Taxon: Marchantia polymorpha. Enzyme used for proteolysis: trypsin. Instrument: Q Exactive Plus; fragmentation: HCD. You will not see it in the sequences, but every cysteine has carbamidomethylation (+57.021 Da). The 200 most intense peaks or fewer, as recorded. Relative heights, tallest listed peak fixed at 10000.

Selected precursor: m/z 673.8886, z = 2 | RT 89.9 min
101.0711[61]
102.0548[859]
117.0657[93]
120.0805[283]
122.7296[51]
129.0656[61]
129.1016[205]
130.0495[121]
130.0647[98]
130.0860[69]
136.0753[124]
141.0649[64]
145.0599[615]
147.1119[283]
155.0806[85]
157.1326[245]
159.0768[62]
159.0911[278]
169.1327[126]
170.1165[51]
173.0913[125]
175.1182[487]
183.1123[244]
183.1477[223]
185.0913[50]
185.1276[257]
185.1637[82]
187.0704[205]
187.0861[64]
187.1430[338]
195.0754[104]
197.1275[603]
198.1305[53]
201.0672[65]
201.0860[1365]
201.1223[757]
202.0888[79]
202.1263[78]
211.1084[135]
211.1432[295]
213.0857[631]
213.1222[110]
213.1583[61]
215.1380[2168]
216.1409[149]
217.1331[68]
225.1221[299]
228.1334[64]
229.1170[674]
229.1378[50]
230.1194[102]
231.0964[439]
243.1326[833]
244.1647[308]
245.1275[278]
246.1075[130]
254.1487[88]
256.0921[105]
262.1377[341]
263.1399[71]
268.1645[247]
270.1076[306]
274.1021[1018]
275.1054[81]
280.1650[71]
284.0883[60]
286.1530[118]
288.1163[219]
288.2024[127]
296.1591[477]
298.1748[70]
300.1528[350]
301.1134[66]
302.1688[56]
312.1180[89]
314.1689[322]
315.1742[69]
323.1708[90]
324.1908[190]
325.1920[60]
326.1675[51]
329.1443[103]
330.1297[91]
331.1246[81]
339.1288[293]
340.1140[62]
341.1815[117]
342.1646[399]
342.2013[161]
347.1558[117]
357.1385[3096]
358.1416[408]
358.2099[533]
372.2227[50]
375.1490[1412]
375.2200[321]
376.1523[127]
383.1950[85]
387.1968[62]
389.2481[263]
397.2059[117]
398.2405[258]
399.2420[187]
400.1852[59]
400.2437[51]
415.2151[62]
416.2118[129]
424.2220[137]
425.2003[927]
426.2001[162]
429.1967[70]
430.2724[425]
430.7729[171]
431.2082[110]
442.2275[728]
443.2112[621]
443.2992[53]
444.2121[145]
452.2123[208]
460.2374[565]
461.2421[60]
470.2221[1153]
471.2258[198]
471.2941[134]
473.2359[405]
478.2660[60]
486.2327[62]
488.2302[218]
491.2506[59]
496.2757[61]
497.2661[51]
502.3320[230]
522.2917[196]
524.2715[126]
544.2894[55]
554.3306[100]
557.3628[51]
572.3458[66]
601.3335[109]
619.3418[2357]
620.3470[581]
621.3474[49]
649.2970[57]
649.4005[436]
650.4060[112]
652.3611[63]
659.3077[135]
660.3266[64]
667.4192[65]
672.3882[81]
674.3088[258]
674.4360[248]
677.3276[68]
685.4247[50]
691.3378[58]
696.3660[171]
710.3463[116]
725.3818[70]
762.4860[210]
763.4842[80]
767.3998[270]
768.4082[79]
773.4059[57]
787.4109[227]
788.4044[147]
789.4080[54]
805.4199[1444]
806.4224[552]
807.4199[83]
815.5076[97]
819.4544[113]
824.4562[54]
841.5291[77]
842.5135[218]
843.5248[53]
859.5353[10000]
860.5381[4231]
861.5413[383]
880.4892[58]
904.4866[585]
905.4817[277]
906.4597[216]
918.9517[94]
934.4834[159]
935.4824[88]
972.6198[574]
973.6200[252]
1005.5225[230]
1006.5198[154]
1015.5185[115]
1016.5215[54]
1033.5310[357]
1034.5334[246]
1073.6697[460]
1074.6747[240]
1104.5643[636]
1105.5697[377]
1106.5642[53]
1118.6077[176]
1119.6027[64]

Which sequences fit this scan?
1) SGETIPLFITLR (prob. 99%)

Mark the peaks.
102.0548 is imm. E; 117.0657 is a2; 120.0805 is imm. F; 145.0599 is b2; 159.0768 is int(GE-CO); 175.1182 is y1; 183.1477 is int(IP-CO); 187.0704 is int(GE); 187.1430 is int(TI-CO); 197.1275 is int(TI-H2O); 198.1305 is int(TI-H2O) iso1; 211.1432 is int(IP); 213.0857 is int(ET-H2O); 215.1380 is int(TI); 216.1409 is int(TI) iso1; 231.0964 is int(ET); 246.1075 is a3; 256.0921 is b3-H2O; 270.1076 is int(GET-H2O); 274.1021 is b3; 275.1054 is b3 iso1; 288.1163 is int(GET); 288.2024 is y2; 347.1558 is a4; 357.1385 is b4-H2O; 358.1416 is b4-H2O iso1; 358.2099 is int(PLF); 372.2227 is y3-NH3; 375.1490 is b4; 376.1523 is b4 iso1; 389.2481 is y3; 430.2724 is y7++; 430.7729 is y7++ iso1; 460.2374 is a5; 461.2421 is a5 iso1; 470.2221 is b5-H2O; 471.2258 is b5-H2O iso1; 471.2941 is int(IPLF); 488.2302 is b5; 502.3320 is y4; 572.3458 is int(PLFIT); 649.4005 is y5; 650.4060 is y5 iso1; 685.4247 is int(PLFITL); 762.4860 is y6; 763.4842 is y6 iso1; 841.5291 is y7-H2O; 842.5135 is y7-NH3; 859.5353 is y7; 860.5381 is y7 iso1; 861.5413 is y7 iso2; 972.6198 is y8; 973.6200 is y8 iso1; 1073.6697 is y9; 1074.6747 is y9 iso1

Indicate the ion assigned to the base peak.
The signal at m/z 859.5353 is annotated y7: the last 7 residues (PLFITLR), charge 1+.